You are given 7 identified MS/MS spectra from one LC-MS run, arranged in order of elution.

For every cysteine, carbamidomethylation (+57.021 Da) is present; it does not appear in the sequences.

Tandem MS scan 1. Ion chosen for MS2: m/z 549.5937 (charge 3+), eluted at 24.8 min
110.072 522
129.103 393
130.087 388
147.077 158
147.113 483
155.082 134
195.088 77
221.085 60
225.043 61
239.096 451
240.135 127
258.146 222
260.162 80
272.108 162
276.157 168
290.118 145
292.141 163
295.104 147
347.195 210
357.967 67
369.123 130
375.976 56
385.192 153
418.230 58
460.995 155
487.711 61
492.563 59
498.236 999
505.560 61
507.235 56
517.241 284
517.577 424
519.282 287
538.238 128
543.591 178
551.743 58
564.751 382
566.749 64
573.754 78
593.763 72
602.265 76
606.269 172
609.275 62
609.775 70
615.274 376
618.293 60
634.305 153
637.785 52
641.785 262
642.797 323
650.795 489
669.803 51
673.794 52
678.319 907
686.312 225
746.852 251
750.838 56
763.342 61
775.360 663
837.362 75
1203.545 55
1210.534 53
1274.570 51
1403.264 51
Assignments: 147.113 = y1, 276.157 = y2, 347.195 = y3, 418.230 = y4, 519.282 = y5, 634.305 = y6, 763.342 = y7, 642.797 = y11^2, 678.319 = y12^2, 746.852 = y13^2, 775.360 = y14^2, 517.241 = y14^3, 155.082 = b2, 292.141 = b3, 507.235 = b9^2, 564.751 = b10^2, 615.274 = b11^2, 650.795 = b12^2, 686.312 = b13^2, 750.838 = b14^2, 129.103 = y1-18, 130.087 = y1-17, 258.146 = y2-18, 669.803 = y12-17^2, 498.236 = b9-18^2, 606.269 = b11-18^2, 641.785 = b12-18^2, 543.591 = parent-18^3, 195.088 = int GH, 110.072 = immonium H, 517.577 = y14^3 13C
Best candidate: PGHASRFMEDTAAEK (prob. 0.99)
Molecular formula: C69H107N21O24S
Taxon: Homo sapiens

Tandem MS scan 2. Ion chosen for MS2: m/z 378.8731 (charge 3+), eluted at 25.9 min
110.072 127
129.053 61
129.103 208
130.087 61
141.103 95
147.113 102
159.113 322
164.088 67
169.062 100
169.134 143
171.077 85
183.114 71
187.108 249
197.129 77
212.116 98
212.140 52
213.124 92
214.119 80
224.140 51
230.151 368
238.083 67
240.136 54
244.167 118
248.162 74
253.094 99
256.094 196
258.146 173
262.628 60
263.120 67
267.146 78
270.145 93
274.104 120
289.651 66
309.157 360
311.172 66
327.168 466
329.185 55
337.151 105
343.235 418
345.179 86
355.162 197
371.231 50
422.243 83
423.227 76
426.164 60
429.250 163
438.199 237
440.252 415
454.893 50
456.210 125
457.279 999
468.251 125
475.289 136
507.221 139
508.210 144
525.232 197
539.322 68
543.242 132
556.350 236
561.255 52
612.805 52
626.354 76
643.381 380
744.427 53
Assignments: 147.113 = y1, 248.162 = y2, 475.289 = y4, 274.104 = b3, 561.255 = b6, 129.103 = y1-18, 130.087 = y1-17, 230.151 = y2-18, 343.235 = y3-18, 457.279 = y4-18, 556.350 = y5-18, 643.381 = y6-18, 744.427 = y7-18, 169.062 = b2-18, 256.094 = b3-18, 355.162 = b4-18, 456.210 = b5-18, 543.242 = b6-18, 159.113 = int SV-28, 187.108 = int SV, 214.119 = int VN, 311.172 = int NLT-18, 329.185 = int NLT, 345.179 = int GSVT
Best candidate: EGSVTSVNLTK (prob. 0.99)
Molecular formula: C47H83N13O19
Taxon: Homo sapiens

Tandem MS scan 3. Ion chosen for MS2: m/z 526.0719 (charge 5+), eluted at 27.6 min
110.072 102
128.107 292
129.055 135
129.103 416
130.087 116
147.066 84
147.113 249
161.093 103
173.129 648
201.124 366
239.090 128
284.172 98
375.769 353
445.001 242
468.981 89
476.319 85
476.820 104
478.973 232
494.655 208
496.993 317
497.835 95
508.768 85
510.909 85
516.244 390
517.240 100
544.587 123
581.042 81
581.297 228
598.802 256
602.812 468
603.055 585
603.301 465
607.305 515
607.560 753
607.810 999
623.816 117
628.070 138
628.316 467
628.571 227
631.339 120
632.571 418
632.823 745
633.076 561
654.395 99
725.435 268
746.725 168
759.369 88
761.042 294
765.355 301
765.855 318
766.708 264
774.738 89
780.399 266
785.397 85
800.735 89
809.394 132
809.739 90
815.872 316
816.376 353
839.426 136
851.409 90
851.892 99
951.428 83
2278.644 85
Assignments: 147.113 = y1, 284.172 = y2, 654.395 = y5, 725.435 = y6, 780.399 = y21^3, 201.124 = b2, 129.103 = y1-18, 130.087 = y1-17, 173.129 = a2, 110.072 = immonium H
Best candidate: VTSTGRPGHASRFMEDTAAEKLHK (prob. 0.90)
Molecular formula: C111H180N36O36S
Taxon: Homo sapiens

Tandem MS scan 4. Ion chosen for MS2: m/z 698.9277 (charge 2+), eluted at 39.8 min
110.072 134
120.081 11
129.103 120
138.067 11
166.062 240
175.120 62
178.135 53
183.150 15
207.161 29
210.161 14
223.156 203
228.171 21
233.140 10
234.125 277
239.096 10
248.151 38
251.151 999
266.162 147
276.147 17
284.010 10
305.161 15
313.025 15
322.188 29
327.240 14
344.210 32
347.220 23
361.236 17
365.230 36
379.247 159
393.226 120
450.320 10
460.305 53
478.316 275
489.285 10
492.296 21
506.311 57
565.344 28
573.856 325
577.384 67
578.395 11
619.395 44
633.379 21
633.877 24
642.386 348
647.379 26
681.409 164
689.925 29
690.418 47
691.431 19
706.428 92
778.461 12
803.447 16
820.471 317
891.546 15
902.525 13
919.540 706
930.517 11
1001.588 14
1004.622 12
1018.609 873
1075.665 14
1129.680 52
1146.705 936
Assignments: 175.120 = y1, 322.188 = y2, 393.226 = y3, 506.311 = y4, 619.395 = y5, 706.428 = y6, 820.471 = y7, 919.540 = y8, 1018.609 = y9, 1146.705 = y10, 573.856 = y10^2, 642.386 = y11^2, 251.151 = b2, 379.247 = b3, 478.316 = b4, 577.384 = b5, 691.431 = b6, 778.461 = b7, 891.546 = b8, 1004.622 = b9, 1075.665 = b10, 305.161 = y2-17, 489.285 = y4-17, 803.447 = y7-17, 1001.588 = y9-17, 1129.680 = y10-17, 565.344 = y10-17^2, 633.379 = y11-18^2, 633.877 = y11-17^2, 233.140 = b2-18, 361.236 = b3-18, 460.305 = b4-18, 223.156 = a2, 450.320 = a4, 689.925 = parent-18^2, 690.418 = parent-17^2, 228.171 = int KV, 266.162 = int HK, 327.240 = int KVV, 365.230 = int HKV, 110.072 = immonium H, 120.081 = immonium F
Best candidate: LHKVVNSILAFR (prob. 0.99)
Molecular formula: C65H109N19O15
Taxon: Homo sapiens

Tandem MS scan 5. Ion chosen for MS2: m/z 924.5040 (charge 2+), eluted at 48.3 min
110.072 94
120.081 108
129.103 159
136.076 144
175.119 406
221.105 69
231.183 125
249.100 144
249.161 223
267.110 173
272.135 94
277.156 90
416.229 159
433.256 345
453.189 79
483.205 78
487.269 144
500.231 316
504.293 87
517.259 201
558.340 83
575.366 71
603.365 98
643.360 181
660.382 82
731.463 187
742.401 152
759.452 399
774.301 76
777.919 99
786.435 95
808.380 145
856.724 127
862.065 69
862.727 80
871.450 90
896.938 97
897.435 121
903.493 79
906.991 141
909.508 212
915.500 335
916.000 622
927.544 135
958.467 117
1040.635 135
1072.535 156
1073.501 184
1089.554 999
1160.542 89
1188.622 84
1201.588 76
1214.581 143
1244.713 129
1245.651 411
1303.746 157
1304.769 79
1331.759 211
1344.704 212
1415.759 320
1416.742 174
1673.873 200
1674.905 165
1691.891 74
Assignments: 175.119 = y1, 517.259 = y4, 808.380 = y7, 1089.554 = y10, 1188.622 = y11, 1245.651 = y12, 1344.704 = y13, 1415.759 = y14, 786.435 = y15^2, 277.156 = b2, 433.256 = b3, 504.293 = b4, 603.365 = b5, 660.382 = b6, 759.452 = b7, 927.544 = b9, 1040.635 = b10, 1244.713 = b12, 1331.759 = b13, 1673.873 = b16, 272.135 = y2-17, 500.231 = y4-17, 1072.535 = y10-17, 777.919 = y15-17^2, 416.229 = b3-17, 487.269 = b4-17, 643.360 = b6-17, 249.161 = a2, 575.366 = a5, 731.463 = a7, 915.500 = parent-18^2, 916.000 = parent-17^2, 120.081 = immonium F, 136.076 = immonium Y
Best candidate: YIRAVGVPALGFSPMNR (prob. 0.99)
Molecular formula: C84H134N24O21S
Taxon: Homo sapiens

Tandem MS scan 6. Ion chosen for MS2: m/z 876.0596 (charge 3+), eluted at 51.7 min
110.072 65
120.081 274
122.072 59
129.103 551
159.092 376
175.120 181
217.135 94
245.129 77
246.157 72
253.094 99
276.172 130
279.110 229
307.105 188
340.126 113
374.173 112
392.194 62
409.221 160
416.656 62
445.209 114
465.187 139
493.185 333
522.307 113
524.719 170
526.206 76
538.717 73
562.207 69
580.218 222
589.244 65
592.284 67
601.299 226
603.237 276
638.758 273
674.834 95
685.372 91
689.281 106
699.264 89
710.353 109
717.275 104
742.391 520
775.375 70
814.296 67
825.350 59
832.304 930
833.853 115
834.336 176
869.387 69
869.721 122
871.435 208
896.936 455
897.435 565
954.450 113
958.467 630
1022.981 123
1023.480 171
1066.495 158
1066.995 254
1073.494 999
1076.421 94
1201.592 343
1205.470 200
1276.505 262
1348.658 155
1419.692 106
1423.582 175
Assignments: 175.120 = y1, 246.157 = y2, 409.221 = y3, 522.307 = y4, 685.372 = y5, 742.391 = y6, 871.435 = y7, 958.467 = y8, 1073.494 = y9, 1201.592 = y10, 601.299 = y10^2, 1348.658 = y11, 674.834 = y11^2, 1419.692 = y12, 710.353 = y12^2, 896.936 = y15^2, 954.450 = y16^2, 1022.981 = y17^2, 1066.495 = y18^2, 392.194 = y3-17, 217.135 = int PF-28, 245.129 = int PF, 253.094 = int HD, 276.172 = int FK, 340.126 = int SHD, 374.173 = int PFE, 445.209 = int PFEA, 526.206 = int WSHD, 592.284 = int PFEAF, 110.072 = immonium H, 120.081 = immonium F, 159.092 = immonium W, 897.435 = y15^2 13C, 1023.480 = y17^2 13C, 1066.995 = y18^2 13C
Best candidate: (ac)-EHWSHDPFEAFKDSEGYIYAR (prob. 0.99)
Molecular formula: C121H160N30O37
Taxon: Homo sapiens

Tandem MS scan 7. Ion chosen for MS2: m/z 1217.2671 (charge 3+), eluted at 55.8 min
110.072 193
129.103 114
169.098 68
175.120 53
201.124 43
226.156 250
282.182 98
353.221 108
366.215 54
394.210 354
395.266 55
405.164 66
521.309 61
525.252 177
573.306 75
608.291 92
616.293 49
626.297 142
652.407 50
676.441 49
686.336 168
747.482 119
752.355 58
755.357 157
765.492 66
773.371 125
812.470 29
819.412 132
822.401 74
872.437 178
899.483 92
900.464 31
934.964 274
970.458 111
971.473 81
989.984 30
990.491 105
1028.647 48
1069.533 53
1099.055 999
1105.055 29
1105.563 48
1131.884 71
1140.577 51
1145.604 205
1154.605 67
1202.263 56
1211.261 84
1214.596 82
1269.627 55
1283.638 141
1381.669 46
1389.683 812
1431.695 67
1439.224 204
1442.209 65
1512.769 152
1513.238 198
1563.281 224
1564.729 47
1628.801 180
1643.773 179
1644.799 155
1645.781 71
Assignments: 175.120 = y1, 1105.055 = y19^2, 1154.605 = y20^2, 1283.638 = y22^2, 1389.683 = y24^2, 1439.224 = y25^2, 1512.769 = y26^2, 1563.281 = y27^2, 1628.801 = y28^2, 1131.884 = y29^3, 394.210 = b3, 525.252 = b4, 626.297 = b5, 773.371 = b6, 872.437 = b7, 1145.604 = y20-18^2, 608.291 = b5-18, 755.357 = b6-18, 366.215 = a3, 1211.261 = parent-18^3, 110.072 = immonium H, 1105.563 = y19^2 13C
Best candidate: (ac)-TIHMTFVPDEEVGGHQGMELFVQRPEFHALR (prob. 0.90)
Molecular formula: C163H245N45O47S2
Taxon: Homo sapiens

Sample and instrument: Source organism: Homo sapiens. Proteins were cut into peptides with trypsin. For these spectra the fragmentation method was HCD.